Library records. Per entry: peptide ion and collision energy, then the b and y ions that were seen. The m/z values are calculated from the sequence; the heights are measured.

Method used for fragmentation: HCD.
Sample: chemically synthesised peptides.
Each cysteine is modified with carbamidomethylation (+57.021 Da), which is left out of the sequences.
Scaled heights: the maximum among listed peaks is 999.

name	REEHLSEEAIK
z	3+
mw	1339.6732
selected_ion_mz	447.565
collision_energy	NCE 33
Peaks
147.113 = 520 y1;
260.197 = 156 y2;
276.630 = 450 b4²⁺;
286.151 = 84 b2;
331.234 = 105 y3;
333.172 = 152 b5²⁺;
376.688 = 303 b6²⁺;
415.194 = 437 b3;
441.209 = 428 b7²⁺;
460.277 = 71 y4;
505.731 = 999 b8²⁺;
541.249 = 403 b9²⁺;
552.253 = 985 b4;
589.319 = 79 y5;
597.791 = 8 b10²⁺;
665.337 = 222 b5;
676.351 = 336 y6;
752.369 = 57 b6;
789.435 = 60 y7;
881.411 = 37 b7;
1010.454 = 93 b8;
1081.491 = 125 b9
END

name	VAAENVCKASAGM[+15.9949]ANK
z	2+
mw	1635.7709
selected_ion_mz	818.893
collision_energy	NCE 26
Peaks
147.113 = 87 y1;
171.113 = 130 b2;
242.150 = 269 b3;
261.156 = 401 y2;
332.193 = 252 y3;
371.193 = 250 b4;
485.235 = 463 b5;
536.250 = 426 y5;
584.304 = 566 b6;
607.287 = 275 y6;
633.800 = 497 y12²⁺;
688.818 = 91 b14²⁺;
694.319 = 509 y7;
698.321 = 594 y13²⁺;
733.840 = 903 y14²⁺;
745.840 = 117 b15²⁺;
765.356 = 537 y8;
769.359 = 617 y15²⁺;
893.451 = 325 y9;
943.467 = 405 b9;
1030.499 = 137 b10;
1053.482 = 999 y10;
1101.536 = 102 b11;
1152.550 = 246 y11;
1266.593 = 291 y12
END

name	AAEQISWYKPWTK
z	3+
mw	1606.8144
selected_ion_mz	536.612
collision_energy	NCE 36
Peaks
143.081 = 363 b2;
147.113 = 146 y1;
248.160 = 191 y2;
266.150 = 7 y4²⁺;
272.124 = 46 b3;
400.183 = 23 b4;
411.729 = 26 y6²⁺;
434.240 = 75 y3;
504.769 = 70 y7²⁺;
531.293 = 999 y4;
548.285 = 193 y8²⁺;
604.827 = 61 y9²⁺;
659.388 = 207 y5;
668.856 = 21 y10²⁺;
733.377 = 10 y11²⁺;
822.451 = 288 y6;
949.441 = 22 b8;
1008.530 = 118 y7;
1077.536 = 9 b9;
1095.562 = 259 y8;
1208.646 = 61 y9
END

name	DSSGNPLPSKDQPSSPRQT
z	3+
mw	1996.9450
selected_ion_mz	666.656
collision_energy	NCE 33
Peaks
120.066 = 7 y1;
203.066 = 68 b2;
248.124 = 5 y2;
251.143 = 5 y4²⁺;
290.098 = 13 b3;
347.120 = 33 b4;
386.701 = 103 y7²⁺;
404.225 = 7 y3;
461.163 = 90 b5;
501.278 = 118 y4;
558.215 = 16 b6;
572.291 = 74 y10²⁺;
588.310 = 81 y5;
615.807 = 61 y11²⁺;
664.334 = 999 y12²⁺;
671.299 = 33 b7;
675.342 = 98 y6;
720.876 = 98 y13²⁺;
769.402 = 327 y14²⁺;
772.395 = 463 y7;
826.424 = 28 y15²⁺;
854.934 = 29 y16²⁺;
898.450 = 24 y17²⁺;
900.453 = 90 y8;
1015.480 = 72 y9;
1098.506 = 11 b11;
1143.575 = 12 y10;
1226.565 = 9 b12;
1230.607 = 13 y11;
1327.660 = 24 y12
END

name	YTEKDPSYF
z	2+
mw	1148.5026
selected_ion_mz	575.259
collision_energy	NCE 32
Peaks
166.086 = 999 y1;
265.118 = 221 b2;
329.150 = 433 y2;
367.671 = 32 b6²⁺;
394.161 = 52 b3;
411.187 = 44 b7²⁺;
416.182 = 17 y3;
492.719 = 18 b8²⁺;
513.234 = 302 y4;
522.256 = 84 b4;
628.261 = 83 y5;
637.283 = 510 b5;
734.336 = 39 b6;
756.356 = 139 y6;
821.368 = 726 b7;
885.399 = 298 y7;
984.431 = 286 b8;
986.447 = 223 y8
END

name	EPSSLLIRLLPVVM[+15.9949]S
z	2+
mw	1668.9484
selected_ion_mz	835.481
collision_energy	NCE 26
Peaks
106.050 = 1 y1;
227.103 = 9 b2;
253.085 = 335 y2;
314.135 = 6 b3;
352.154 = 258 y3;
401.167 = 8 b4;
451.222 = 10 y4;
505.306 = 5 b9²⁺;
514.251 = 26 b5;
548.275 = 999 y5;
561.848 = 27 b10²⁺;
610.374 = 24 b11²⁺;
627.335 = 30 b6;
659.908 = 42 b12²⁺;
661.359 = 58 y6;
709.443 = 56 b13²⁺;
740.419 = 15 b7;
770.960 = 5 y14²⁺;
774.443 = 11 y7;
782.960 = 60 b14²⁺;
896.520 = 21 b8;
930.544 = 51 y8;
1009.604 = 38 b9;
1043.628 = 51 y9;
1122.688 = 504 b10;
1156.712 = 46 y10;
1219.741 = 4 b11;
1269.796 = 12 y11;
1318.809 = 84 b12;
1356.828 = 9 y12;
1417.878 = 97 b13;
1443.860 = 11 y13
END

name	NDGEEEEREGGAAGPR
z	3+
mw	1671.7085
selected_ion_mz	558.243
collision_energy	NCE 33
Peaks
175.119 = 45 y1;
230.077 = 202 b2;
272.172 = 23 y2;
287.099 = 27 b3;
329.193 = 41 y3;
400.230 = 62 y4;
416.141 = 22 b4;
435.731 = 105 y9²⁺;
500.252 = 214 y10²⁺;
528.289 = 35 y6;
564.773 = 305 y11²⁺;
585.310 = 68 y7;
629.295 = 475 y12²⁺;
693.816 = 214 y13²⁺;
722.327 = 999 y14²⁺;
779.840 = 268 y15²⁺
END

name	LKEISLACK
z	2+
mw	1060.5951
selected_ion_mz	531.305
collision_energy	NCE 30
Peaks
147.113 = 58 y1;
242.186 = 240 b2;
307.143 = 189 y2;
371.229 = 186 b3;
378.181 = 126 y3;
474.763 = 472 y8²⁺;
484.313 = 33 b4;
491.265 = 70 y4;
571.345 = 23 b5;
578.297 = 306 y5;
684.429 = 9 b6;
691.381 = 322 y6;
755.466 = 18 b7;
820.423 = 999 y7;
915.497 = 16 b8;
948.518 = 58 y8
END

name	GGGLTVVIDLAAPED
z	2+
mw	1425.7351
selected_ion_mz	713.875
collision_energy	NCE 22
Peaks
134.045 = 36 y1;
360.140 = 999 y3;
431.177 = 225 y4;
485.272 = 100 b6;
584.340 = 124 b7;
697.424 = 78 b8;
730.325 = 125 y7;
843.409 = 107 y8;
942.478 = 104 y9;
996.572 = 153 b11;
1067.609 = 226 b12
END

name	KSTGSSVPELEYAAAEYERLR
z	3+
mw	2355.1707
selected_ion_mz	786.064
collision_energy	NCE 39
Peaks
159.095 = 38 b3²⁺;
175.119 = 999 y1;
216.134 = 116 b2;
222.656 = 61 y3²⁺;
288.203 = 265 y2;
317.182 = 36 b3;
368.709 = 43 y5²⁺;
437.219 = 33 b9²⁺;
444.304 = 165 y3;
468.749 = 56 y7²⁺;
504.267 = 61 y8²⁺;
539.786 = 54 y9²⁺;
548.267 = 50 b6;
621.317 = 251 y10²⁺;
647.336 = 144 b7;
675.333 = 50 b13²⁺;
685.839 = 74 y11²⁺;
736.410 = 127 y5;
742.381 = 195 y12²⁺;
806.902 = 64 y13²⁺;
855.428 = 911 y14²⁺;
865.453 = 59 y6;
873.431 = 78 b9;
904.963 = 116 y15²⁺;
936.490 = 84 y7;
948.479 = 120 y16²⁺;
1007.527 = 104 y8;
1020.505 = 102 y18²⁺;
1071.029 = 130 y19²⁺;
1078.564 = 80 y9;
1114.545 = 193 y20²⁺;
1115.558 = 96 b11;
1241.627 = 68 y10
END

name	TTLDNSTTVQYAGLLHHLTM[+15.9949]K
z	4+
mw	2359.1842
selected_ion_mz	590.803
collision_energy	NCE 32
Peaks
147.113 = 371 y1;
203.103 = 538 b2;
294.148 = 152 y2;
391.703 = 91 y6²⁺;
395.196 = 171 y3;
431.214 = 92 b4;
448.245 = 133 y7²⁺;
508.280 = 166 y4;
533.297 = 519 y9²⁺;
545.257 = 116 b5;
568.816 = 537 y10²⁺;
632.289 = 181 b6;
645.339 = 387 y5;
650.348 = 999 y11²⁺;
714.377 = 466 y12²⁺;
763.911 = 285 y13²⁺;
782.398 = 330 y6;
814.435 = 246 y14²⁺;
895.482 = 142 y7;
908.475 = 83 y16²⁺;
1065.587 = 118 y9;
1136.625 = 154 y10;
1299.688 = 79 y11
END

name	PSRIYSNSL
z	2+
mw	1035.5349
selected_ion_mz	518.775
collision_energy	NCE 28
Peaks
132.102 = 308 y1;
185.092 = 36 b2;
219.134 = 664 y2;
227.642 = 4 b4²⁺;
309.174 = 48 b5²⁺;
333.177 = 52 y3;
341.193 = 121 b3;
352.690 = 86 b6²⁺;
409.711 = 420 b7²⁺;
420.209 = 54 y4;
453.227 = 569 b8²⁺;
454.277 = 151 b4;
583.272 = 32 y5;
617.341 = 464 b5;
696.356 = 8 y6;
704.373 = 278 b6;
818.416 = 999 b7;
852.457 = 46 y7;
905.448 = 515 b8;
939.489 = 153 y8
END